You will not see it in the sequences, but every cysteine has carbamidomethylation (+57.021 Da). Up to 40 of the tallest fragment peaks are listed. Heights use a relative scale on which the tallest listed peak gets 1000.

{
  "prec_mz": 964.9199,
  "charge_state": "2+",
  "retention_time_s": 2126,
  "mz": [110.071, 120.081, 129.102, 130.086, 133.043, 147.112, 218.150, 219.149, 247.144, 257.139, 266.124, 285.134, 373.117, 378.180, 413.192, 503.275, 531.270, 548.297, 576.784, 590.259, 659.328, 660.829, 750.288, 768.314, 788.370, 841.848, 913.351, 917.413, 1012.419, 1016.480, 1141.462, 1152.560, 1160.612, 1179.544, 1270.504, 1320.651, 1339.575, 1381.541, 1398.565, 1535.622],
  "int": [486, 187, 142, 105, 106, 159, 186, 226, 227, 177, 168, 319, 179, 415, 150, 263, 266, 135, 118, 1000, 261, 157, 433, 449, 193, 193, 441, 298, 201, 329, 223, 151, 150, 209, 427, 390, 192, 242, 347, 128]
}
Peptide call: FVFHQEQ[Deamidated]VYCPDCAK
P(correct): 99%
Modifications: deamidation on Q7
Chemical formula: C86H121N21O26S2
Precursor mass error: +1.0 ppm
Intensity explained: 89%
Bonds covered: 12 of 14
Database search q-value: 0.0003
Precursor neutral mass: 1927.825 Da
Residues the ladder does not order: F1-V2, P11-D12
Annotated peaks: H immonium at 110.071, F immonium at 120.081, y1-H2O+ at 129.102, y1-NH3+ at 130.086, C(cam) immonium at 133.043, y1+ at 147.112, y2+ at 218.150, a2+ at 219.149, b2+ at 247.144, int. FH-CO at 257.139, int. HQ at 266.124, int. FH at 285.134, int. CPD at 373.117, y3+ at 378.180, int. FHQ at 413.192, a4+ at 503.275, b4+ at 531.270, y5+ at 590.259, b5+ at 659.328, y6+ at 750.288, y12++ at 768.314, b6+ at 788.370, y13++ at 841.848, y7+ at 913.351, b7+ at 917.413, y8+ at 1012.419, b8+ at 1016.480, y9+ at 1141.462, b9+ at 1179.544, y10+ at 1270.504, b10+ at 1339.575, y11-NH3+ at 1381.541, y11+ at 1398.565, y12+ at 1535.622

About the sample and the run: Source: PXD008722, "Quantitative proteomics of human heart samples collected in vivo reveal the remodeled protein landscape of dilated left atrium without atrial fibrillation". Material from Homo sapiens was analysed. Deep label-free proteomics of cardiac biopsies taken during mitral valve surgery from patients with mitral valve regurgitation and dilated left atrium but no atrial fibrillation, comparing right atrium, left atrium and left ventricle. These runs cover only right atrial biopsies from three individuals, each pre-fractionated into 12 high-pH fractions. Sample conditions: material: right atrium biopsy; clinical group: mitral valve regurgitation; fraction: 11. Enzymatic digestion was performed using trypsin. The fragmentation method was HCD, and the measurements were made on Q Exactive.